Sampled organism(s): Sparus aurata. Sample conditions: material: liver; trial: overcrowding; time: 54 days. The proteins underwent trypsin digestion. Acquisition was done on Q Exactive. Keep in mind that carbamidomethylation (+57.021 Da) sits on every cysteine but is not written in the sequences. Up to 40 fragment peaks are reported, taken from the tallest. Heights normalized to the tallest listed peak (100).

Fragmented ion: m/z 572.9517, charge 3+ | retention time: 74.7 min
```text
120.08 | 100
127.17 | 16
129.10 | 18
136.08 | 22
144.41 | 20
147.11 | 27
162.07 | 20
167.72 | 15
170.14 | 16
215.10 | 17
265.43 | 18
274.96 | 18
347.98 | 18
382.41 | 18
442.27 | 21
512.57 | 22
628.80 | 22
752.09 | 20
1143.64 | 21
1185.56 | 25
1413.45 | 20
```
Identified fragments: 147.11 [y1], 1185.56 [y12], 215.10 [b2], 628.80 [b12++], 129.10 [y1-H2O], 120.08 [immonium F]
Interpretation: VDFVAGLHTVCGAGDAK [0.90]
PTMs: only the fixed ones
Calculated mass: 1715.8301 Da
Bond coverage: 4 of 16
Protein: Homogentisate 1,2-dioxygenase (HGD, A0A671WHY1)
Taxon: Sparus aurata
Order not fixed by the main ion series: V1-D2, F3-A5, G6-G12, A13-A16